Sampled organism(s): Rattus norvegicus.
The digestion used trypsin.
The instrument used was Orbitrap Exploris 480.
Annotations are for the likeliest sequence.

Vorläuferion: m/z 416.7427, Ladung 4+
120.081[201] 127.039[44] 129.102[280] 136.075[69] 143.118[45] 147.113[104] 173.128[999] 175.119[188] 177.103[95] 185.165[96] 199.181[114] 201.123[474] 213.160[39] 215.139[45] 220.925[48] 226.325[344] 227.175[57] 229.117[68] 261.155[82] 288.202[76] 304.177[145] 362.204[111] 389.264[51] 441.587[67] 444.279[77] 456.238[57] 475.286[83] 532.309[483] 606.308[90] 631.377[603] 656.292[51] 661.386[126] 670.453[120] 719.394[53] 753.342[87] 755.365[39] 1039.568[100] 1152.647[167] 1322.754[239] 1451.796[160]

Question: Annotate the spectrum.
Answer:
175.119  y1 +R
755.365  y6
456.238  y7++ +R
1039.568  y8 +K
1152.647  y9 +L
1322.754  y11 +GI
441.587  y11+++
1451.796  y12 +E
213.160  b2 +IV
185.165  a2

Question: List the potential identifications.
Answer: {"IVEGILKRPPEEQR": "99%"}